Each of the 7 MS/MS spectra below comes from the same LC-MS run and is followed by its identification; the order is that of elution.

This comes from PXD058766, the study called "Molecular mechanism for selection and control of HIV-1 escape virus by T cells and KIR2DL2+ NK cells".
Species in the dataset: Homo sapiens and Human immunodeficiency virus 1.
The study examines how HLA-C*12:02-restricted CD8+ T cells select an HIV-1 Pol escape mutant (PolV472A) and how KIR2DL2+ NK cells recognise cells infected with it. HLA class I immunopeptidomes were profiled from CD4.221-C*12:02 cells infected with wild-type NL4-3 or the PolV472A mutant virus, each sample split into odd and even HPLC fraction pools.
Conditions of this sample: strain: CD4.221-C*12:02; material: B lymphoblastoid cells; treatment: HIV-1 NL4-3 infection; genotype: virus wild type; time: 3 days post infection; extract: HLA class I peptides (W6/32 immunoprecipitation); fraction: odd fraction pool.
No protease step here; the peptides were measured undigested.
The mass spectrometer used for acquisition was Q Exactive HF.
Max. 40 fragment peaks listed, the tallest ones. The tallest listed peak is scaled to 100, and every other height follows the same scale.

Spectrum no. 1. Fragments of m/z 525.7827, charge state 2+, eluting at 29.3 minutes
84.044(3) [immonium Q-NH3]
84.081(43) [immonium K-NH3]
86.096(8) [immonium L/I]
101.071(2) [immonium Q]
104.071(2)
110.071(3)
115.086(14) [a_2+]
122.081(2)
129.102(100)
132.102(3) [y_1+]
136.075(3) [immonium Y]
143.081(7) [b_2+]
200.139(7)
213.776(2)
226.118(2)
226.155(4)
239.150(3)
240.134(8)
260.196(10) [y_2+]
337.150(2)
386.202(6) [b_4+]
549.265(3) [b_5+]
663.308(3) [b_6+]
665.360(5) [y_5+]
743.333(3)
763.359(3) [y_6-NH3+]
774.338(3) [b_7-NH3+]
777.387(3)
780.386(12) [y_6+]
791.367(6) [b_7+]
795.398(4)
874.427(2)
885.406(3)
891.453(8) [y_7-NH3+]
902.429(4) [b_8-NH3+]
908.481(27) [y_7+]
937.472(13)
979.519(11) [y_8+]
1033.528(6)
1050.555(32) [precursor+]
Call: AAKDYNQKL (prob. 0.99)
Taxon: Homo sapiens; Precursor neutral mass: 1049.551 Da

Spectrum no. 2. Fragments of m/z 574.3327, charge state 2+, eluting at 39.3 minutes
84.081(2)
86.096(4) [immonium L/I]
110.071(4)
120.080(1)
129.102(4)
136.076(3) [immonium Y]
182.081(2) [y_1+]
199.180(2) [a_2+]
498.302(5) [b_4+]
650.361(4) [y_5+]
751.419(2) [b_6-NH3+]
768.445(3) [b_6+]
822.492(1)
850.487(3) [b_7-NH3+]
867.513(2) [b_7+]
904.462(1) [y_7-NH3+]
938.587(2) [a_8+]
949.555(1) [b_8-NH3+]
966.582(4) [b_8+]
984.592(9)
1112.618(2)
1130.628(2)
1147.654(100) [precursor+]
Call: LIRDNRVVY (prob. 0.99)
Taxon: Homo sapiens; Precursor neutral mass: 1146.651 Da

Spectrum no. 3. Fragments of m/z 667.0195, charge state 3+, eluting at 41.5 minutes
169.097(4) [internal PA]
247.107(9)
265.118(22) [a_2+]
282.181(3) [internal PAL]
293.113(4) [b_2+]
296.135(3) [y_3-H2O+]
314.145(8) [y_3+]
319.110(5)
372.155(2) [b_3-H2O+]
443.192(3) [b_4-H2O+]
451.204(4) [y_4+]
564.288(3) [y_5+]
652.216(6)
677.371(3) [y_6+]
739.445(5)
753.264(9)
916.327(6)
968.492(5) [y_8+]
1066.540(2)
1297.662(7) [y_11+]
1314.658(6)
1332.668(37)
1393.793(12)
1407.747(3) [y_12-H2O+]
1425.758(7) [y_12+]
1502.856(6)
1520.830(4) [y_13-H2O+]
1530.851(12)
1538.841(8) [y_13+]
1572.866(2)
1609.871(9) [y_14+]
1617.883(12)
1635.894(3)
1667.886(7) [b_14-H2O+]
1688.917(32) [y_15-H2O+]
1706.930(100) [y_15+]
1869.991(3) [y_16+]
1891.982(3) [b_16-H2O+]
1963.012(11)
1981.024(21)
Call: EYPALKNSKYQLLHHSA (prob. 0.99)
Taxon: Homo sapiens; Precursor neutral mass: 1998.037 Da

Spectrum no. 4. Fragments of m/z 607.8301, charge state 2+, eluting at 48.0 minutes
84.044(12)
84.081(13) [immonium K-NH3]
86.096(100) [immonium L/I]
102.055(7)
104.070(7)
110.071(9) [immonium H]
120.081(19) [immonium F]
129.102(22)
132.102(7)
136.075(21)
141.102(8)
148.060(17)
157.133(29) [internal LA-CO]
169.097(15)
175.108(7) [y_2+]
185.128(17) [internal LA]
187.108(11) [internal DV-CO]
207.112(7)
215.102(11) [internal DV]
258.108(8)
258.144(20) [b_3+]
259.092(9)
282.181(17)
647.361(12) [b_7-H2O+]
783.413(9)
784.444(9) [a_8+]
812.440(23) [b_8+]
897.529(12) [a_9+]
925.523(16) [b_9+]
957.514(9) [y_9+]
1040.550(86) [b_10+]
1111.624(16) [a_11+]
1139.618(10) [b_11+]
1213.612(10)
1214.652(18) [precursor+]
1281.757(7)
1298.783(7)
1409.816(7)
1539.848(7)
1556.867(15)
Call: SGLAAKHFIDVG (prob. 0.90)
Taxon: Homo sapiens; Precursor neutral mass: 1213.646 Da

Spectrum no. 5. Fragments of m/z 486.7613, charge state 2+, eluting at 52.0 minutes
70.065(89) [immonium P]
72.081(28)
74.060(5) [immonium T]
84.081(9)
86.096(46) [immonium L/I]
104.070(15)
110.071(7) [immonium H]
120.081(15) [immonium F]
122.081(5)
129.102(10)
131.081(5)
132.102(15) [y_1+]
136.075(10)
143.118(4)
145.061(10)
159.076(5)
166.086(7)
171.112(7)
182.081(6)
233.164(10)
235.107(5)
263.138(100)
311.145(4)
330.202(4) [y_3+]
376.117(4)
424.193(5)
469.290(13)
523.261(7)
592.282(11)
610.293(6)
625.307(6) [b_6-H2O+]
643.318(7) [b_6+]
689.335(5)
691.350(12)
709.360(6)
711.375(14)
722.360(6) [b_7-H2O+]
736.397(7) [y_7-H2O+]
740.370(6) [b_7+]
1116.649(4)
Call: FAHSLSPTL (prob. 0.90)
Taxon: Homo sapiens; Precursor neutral mass: 971.508 Da

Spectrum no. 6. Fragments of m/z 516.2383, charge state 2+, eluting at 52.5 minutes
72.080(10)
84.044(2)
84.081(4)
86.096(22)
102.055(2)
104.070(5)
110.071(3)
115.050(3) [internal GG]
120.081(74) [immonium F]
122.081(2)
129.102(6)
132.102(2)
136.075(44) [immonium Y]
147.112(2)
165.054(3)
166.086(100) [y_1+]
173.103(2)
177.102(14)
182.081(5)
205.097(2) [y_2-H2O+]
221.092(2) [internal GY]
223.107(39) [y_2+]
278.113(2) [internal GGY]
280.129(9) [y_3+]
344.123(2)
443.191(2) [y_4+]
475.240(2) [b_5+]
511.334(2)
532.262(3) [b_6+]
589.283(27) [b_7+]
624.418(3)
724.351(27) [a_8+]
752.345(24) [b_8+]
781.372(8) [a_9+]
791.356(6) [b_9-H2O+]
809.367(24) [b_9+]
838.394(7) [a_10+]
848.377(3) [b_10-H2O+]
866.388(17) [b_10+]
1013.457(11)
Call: RGFGGGGYGGF (prob. 0.99)
Precursor neutral mass: 1030.462 Da

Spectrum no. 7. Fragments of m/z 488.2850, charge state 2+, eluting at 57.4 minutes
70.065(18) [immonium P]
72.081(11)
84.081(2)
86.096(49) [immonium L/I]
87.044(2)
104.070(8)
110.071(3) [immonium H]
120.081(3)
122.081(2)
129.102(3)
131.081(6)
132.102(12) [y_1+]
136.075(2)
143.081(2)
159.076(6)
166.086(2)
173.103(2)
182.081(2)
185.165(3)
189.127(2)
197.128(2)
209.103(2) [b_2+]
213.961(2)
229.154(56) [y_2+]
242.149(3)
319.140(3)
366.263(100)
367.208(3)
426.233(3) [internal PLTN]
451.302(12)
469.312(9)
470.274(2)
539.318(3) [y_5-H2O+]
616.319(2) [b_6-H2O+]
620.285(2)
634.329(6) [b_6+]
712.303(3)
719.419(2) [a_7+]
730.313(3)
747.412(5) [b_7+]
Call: HAPLTNIPL (prob. 0.90) or AHPVAASLPL (prob. 0.05)
Taxon: Homo sapiens; Precursor neutral mass: 974.555 Da